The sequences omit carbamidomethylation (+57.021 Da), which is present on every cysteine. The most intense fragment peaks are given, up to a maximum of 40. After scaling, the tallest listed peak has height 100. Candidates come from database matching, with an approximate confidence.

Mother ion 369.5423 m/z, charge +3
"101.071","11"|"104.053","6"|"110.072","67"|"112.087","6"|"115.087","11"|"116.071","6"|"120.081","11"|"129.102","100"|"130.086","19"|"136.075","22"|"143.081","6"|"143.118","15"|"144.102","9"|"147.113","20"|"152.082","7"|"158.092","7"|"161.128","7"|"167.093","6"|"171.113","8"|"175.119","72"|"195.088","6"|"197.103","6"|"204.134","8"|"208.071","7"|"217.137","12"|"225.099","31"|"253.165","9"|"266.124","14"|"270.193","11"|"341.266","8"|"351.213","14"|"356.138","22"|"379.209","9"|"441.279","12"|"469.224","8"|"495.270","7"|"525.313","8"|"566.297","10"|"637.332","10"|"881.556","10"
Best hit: SHMLIHQLK (99%)
PTMs: none
Formula: C49H83N15O12S
Calculated monoisotopic mass: 1105.6066 Da
Matched intensity: 48%
Cleavages seen: 5 of 8
Protein match: Methyltransferase (NCU05301, Q7S8Z9)
Order not shown by the fragments: S1-H2, H6-L8
Assignments: {"y1 +K": 147.11, "y4 +HQL": 525.31, "b2 +SH": 225.10, "b3 +M": 356.14, "b4 +L": 469.22, "y1-H2O": 129.10, "y1-NH3": 130.09, "a2": 197.10, "IHQ internal": 379.21, "imm. Q": 101.07, "imm. M": 104.05, "imm. H": 110.07}

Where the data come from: Sample origin: Neurospora crassa. Experimental condition: strain: FGSC 2489; genotype: wild type; medium: Vogel's salts, pre-grown on 2% sucrose; treatment: glucomannodextrins; dose: 2 mM; time: 2 minute. Cleavage enzyme: trypsin. Which instrument? Q Exactive.